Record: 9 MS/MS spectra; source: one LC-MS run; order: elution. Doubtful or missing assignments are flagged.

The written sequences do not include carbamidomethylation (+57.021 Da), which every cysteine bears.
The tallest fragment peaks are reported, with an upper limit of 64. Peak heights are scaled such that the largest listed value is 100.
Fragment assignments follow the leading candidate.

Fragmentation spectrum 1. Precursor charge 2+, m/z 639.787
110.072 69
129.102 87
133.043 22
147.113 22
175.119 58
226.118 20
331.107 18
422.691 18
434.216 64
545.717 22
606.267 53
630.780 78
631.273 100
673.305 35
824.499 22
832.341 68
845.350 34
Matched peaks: [(175.119, "y1 +R"), (434.216, "y3 +VC"), (606.267, "y5 +GD"), (673.305, "b5"), (845.350, "b7 +GD"), (630.780, "prec-H2O++"), (631.273, "prec-NH3++"), (133.043, "imm(C(cam))")]
Shortlist:
- QRLCDGDVCR (60%)
- another sequence or form (40%)

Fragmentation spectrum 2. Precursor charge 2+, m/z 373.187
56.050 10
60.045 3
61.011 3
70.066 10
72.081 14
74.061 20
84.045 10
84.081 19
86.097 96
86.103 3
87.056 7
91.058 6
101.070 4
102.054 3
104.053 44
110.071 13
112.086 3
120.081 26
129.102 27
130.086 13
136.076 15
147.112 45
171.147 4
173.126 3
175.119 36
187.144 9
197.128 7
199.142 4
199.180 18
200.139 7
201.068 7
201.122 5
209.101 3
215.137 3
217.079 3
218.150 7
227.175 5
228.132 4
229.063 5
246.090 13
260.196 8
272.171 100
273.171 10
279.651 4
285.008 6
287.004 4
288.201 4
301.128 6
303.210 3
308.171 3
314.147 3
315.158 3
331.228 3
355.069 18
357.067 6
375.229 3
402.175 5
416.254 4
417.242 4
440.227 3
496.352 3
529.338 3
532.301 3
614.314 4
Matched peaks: -
Shortlist: unidentified

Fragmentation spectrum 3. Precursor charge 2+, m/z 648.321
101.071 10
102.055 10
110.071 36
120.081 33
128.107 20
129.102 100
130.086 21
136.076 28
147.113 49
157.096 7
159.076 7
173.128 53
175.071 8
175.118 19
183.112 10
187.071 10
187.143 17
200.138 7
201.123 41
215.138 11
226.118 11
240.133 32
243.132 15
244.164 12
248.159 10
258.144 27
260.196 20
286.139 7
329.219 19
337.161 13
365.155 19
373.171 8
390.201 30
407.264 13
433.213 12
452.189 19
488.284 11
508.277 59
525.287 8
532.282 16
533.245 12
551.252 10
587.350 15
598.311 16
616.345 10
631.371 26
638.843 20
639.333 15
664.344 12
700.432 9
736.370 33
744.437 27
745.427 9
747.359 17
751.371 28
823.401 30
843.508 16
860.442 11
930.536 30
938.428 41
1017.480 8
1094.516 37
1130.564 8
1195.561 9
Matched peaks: -
Shortlist: unidentified

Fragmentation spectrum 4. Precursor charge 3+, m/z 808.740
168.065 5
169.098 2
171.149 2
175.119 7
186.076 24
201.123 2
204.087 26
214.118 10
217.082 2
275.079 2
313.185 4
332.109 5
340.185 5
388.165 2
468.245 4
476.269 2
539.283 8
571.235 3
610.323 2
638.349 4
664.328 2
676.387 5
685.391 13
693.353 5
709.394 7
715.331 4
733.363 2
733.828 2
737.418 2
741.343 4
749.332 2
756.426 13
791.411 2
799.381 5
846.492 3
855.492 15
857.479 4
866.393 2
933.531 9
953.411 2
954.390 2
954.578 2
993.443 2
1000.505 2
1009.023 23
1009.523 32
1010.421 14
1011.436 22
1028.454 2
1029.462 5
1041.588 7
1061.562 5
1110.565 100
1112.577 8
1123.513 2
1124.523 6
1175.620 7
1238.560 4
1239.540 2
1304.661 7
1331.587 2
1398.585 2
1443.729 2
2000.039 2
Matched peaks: -
Shortlist: none found

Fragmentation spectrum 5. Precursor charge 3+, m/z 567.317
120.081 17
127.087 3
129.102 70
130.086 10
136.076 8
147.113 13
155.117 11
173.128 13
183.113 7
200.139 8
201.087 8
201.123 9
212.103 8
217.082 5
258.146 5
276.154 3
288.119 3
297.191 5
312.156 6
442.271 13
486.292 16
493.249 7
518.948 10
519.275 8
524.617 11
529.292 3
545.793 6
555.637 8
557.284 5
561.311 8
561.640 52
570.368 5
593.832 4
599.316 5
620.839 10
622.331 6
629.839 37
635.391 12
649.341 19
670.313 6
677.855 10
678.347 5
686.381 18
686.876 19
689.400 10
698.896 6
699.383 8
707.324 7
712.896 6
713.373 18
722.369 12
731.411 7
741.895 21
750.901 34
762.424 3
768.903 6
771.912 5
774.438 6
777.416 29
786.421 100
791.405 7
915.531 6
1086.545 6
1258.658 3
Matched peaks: [(147.113, "y1 +K"), (276.154, "y2 +E"), (686.381, "y12++"), (750.901, "y13++ +E"), (786.421, "y14++ +A"), (524.617, "y14+++"), (200.139, "b2 +KA"), (712.896, "b13++"), (777.416, "b14++ +E"), (129.102, "y1-H2O"), (130.086, "y1-NH3"), (258.146, "y2-H2O"), (741.895, "y13-H2O++"), (183.113, "b2-NH3"), (312.156, "b3-NH3"), (768.903, "b14-NH3++"), (561.311, "prec-H2O+++"), (561.640, "prec-NH3+++"), (173.128, "SL-CO internal"), (201.087, "AE internal"), (201.123, "SL internal"), (120.081, "imm(F)")]
Shortlist:
- KAEFTLGKSLTFTEK (60%)
- another sequence or form (40%)

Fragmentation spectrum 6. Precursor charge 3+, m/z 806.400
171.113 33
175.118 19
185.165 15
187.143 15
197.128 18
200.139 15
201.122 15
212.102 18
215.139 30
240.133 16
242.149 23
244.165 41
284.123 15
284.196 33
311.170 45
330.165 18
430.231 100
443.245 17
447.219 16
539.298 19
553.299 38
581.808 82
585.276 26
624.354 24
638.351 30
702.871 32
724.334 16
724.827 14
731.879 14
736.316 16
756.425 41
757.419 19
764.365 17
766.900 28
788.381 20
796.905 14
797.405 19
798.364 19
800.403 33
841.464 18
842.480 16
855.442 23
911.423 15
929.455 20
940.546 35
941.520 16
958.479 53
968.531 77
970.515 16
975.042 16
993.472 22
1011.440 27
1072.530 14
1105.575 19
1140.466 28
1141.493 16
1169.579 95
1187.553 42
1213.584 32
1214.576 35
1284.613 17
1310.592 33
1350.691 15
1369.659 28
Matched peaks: [(175.118, "y1 +R"), (638.351, "y5"), (798.364, "y6 +C"), (1284.613, "y10"), (1072.530, "y18++"), (764.365, "y12-NH3++"), (800.403, "prec-H2O+++")]
Shortlist:
- LCQTAIADLFKMINCFMGKR (35%)
- another sequence or form (65%)

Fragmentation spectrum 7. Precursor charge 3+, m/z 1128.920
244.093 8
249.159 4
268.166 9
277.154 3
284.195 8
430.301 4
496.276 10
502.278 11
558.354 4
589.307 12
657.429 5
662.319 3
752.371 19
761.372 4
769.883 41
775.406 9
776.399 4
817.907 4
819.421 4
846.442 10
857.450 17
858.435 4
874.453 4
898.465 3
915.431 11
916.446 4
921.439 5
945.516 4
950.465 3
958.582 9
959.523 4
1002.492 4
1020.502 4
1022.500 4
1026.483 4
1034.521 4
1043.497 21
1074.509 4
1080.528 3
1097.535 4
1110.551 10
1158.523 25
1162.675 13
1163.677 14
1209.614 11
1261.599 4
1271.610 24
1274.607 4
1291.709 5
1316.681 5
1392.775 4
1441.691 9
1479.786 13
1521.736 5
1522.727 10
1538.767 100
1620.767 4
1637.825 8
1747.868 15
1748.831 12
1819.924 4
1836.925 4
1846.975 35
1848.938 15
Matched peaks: -
Shortlist: unknown

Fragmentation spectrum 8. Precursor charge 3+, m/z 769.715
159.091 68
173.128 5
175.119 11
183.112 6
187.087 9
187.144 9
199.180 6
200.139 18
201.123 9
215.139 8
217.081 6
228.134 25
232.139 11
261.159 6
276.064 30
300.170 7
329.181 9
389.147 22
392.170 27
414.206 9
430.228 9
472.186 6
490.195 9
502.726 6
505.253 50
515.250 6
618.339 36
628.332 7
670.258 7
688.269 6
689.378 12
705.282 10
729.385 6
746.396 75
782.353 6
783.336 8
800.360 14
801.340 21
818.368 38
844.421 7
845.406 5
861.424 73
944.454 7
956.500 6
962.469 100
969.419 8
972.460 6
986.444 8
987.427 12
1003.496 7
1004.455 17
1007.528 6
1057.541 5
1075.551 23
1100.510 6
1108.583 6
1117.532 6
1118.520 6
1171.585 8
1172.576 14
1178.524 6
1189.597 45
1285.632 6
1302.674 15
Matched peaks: -
Shortlist: none found

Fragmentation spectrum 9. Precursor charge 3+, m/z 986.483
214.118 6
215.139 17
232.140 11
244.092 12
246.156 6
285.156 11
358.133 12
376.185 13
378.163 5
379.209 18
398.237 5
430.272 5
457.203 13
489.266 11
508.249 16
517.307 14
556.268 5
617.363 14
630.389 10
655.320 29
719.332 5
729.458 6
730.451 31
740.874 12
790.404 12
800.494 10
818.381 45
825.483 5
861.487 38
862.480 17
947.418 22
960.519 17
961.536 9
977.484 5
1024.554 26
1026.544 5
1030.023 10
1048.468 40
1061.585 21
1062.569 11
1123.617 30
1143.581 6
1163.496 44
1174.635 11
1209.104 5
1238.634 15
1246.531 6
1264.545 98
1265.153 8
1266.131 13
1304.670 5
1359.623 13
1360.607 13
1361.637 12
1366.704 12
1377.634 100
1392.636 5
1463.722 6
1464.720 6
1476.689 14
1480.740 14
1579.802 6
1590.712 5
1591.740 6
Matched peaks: -
Shortlist: unidentified
Seems to contain ions of: KIFDLLMYVDQNVLTDTEYFEFGR [z=3] - y2 232.140, y3 379.209, y4 508.249, b5 617.363, y5 655.320, b6 730.451, y6 818.381, b7 861.487, b8 1024.554, y8 1048.468, b9 1123.617, y9 1163.496, y10 1264.545, b11 1366.704, y11 1377.634

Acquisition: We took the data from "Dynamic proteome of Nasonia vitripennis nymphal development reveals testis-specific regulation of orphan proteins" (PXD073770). Species sampled: Nasonia vitripennis. Cleavage enzyme: trypsin. MS instrument: Q Exactive HF.